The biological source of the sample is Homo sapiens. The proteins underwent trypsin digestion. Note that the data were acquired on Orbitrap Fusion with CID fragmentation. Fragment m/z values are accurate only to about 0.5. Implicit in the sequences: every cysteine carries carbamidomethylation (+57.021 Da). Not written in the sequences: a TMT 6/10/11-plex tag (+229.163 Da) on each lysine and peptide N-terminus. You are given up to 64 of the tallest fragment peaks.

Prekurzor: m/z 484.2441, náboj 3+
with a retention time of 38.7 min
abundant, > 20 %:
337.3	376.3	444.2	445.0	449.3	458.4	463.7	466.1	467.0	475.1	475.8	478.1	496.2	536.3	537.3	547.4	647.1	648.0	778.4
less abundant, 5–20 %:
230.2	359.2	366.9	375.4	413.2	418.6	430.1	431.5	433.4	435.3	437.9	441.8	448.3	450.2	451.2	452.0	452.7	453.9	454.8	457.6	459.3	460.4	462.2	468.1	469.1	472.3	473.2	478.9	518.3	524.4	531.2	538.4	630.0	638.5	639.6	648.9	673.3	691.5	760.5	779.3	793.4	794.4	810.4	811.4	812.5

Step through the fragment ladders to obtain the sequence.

The precursor, m/z 484.2441 with charge state 3+, has neutral mass 1449.710 Da.

y series, reading in from the C-terminus, initial value water plus a proton (19.018):
y1 376.3: +357.3 = K(+229.16)
y2 536.3: +160.0 = C(+57.02)
y3 673.3: +137.0 = H
y4 760.5: +87.2 = S
Interval from the last y ion to the full peptide (MH+): 690.2 = unidentified residues

b ladder (N-terminus first), start = proton (1.007):
b1 359.2: +358.2 = E with the terminal +229.16
b2 430.1: +70.9 = A
b3 531.2: +101.1 = T
b4 691.5: +160.3 = C(+57.02)
b5 778.4: +86.9 = S
Delta (MH+ - H2O - last b): 654.3 = unidentified residues

EATCSHCK, calculated mass 1449.711 Da, is the peptide that was matched.

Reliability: high, 99%
Assigned peaks: {"y2": 536.3, "y1": 376.3, "b6-H2O²⁺": 449.3, "b5": 778.4, "b6²⁺": 458.4, "y3²⁺ or b4-H2O²⁺": 337.3, "y2 iso1": 537.3, "b4": 691.5, "b3": 531.2, "y4": 760.5, "y3": 673.3, "b1": 359.2, "b2": 430.1, "b5 iso1": 779.3}